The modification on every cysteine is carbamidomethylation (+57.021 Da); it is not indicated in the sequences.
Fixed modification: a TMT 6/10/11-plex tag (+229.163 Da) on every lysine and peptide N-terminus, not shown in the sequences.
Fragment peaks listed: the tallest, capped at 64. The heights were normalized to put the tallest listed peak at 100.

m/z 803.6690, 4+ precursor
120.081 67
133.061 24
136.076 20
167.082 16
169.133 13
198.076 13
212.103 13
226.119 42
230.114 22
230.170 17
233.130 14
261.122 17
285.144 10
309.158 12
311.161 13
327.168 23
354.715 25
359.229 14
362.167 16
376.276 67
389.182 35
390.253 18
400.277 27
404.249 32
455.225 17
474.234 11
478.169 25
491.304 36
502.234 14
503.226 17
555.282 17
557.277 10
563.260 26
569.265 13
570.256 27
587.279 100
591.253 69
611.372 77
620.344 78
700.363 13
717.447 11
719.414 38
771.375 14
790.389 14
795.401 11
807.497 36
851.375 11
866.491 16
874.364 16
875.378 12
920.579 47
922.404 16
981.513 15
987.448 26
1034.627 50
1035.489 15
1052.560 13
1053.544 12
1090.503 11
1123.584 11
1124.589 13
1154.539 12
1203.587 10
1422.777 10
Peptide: AVPNPVINPYQPAPPSGYFMAAIPQTQN 0.90
Elemental formula: C145[13C]4H224N35[15N]O41S; Bonds covered: 10 of 27; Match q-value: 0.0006; Protein match: Polyadenylate-binding protein 1 (Pabpc1, Q9EPH8); Protein positions: 391-418; Species: Rattus norvegicus; Precursor neutral mass: 3210.647 Da; Order not fixed by the main ion series: A1-V2, P3-N4, P5-V6, P9-A22, P24-Q25
Peak annotations:
120.081 67 imm. F
133.061 24 y1
136.076 20 imm. Y
167.082 16 ?
169.133 13 ?
198.076 13 ?
212.103 13 ?
226.119 42 ?
230.114 22 ?
230.170 17 tag ion
233.130 14 ?
261.122 17 y2
285.144 10 ?
309.158 12 internal PNP
311.161 13 ?
327.168 23 internal PQT
354.715 25 ?
359.229 14 ?
362.167 16 y3
376.276 67 ?
389.182 35 internal PYQ
390.253 18 ?
400.277 27 b2
404.249 32 ?
455.225 17 internal PQTQ
474.234 11 ?
478.169 25 ?
491.304 36 ?
502.234 14 internal PPSGY
503.226 17 internal NPYQ
555.282 17 ?
557.277 10 ?
563.260 26 ?
569.265 13 y5-H2O
570.256 27 y5-NH3
587.279 100 y5
591.253 69 ?
611.372 77 b4
620.344 78 ?
700.363 13 y6
717.447 11 ?
719.414 38 ?
771.375 14 ?
790.389 14 ?
795.401 11 ?
807.497 36 b6
851.375 11 ?
866.491 16 ?
874.364 16 ?
875.378 12 ?
920.579 47 b7
922.404 16 ?
981.513 15 ?
987.448 26 ?
1034.627 50 b8
1035.489 15 ?
1052.560 13 ?
1053.544 12 ?
1090.503 11 ?
1123.584 11 ?
1124.589 13 ?
1154.539 12 ?
1203.587 10 ?
1422.777 10 ?

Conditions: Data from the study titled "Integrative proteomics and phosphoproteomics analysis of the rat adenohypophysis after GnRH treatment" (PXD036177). organism=Rattus norvegicus. Sample details: material: adenohypophysis; multiplexed conditions: negative control and GnRH (gonadorelin) treated. Digestion was done with trypsin. The instrument was Q Exactive HF, and the fragmentation method was HCD.